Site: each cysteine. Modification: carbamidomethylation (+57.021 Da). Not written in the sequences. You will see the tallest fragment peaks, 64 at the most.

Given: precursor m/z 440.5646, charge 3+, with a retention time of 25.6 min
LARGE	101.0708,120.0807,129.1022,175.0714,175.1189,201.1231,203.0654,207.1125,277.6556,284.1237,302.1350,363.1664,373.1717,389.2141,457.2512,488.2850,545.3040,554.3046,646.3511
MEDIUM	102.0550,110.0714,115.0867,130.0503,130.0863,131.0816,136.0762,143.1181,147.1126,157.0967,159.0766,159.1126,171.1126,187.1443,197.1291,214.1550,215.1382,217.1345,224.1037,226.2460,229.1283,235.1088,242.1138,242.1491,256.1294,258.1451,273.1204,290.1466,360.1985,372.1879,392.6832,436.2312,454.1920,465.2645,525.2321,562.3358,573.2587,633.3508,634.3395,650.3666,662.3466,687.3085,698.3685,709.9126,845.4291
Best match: DSVASTITGVVDR
How sure: high
Alternatives: n/a
Mods: none; Elemental formula: C54H94N16O22; Precursor error: -0.7 ppm; Measured neutral mass: 1318.672 Da
Ion assignments:
  175.0714 a2
  175.1189 y1
  203.0654 b2
  258.1451 int(SVA)
  273.1204 y2-NH3
  284.1237 b3-H2O
  290.1466 y2
  302.1350 b3
  372.1879 y3-NH3
  373.1717 b4
  389.2141 y3
  488.2850 y4
  545.3040 y5
  646.3511 y6
Apparently also in the isolation window: SFQLFGSPPGQR, 3+, precursor 440.89. Ions: b2 235.1088, y3 360.1985, b3 363.1664, y4 457.2512, y5 554.3046, y8 845.4291

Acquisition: Protease used: trypsin. Acquisition instrument: Orbitrap Exploris 480.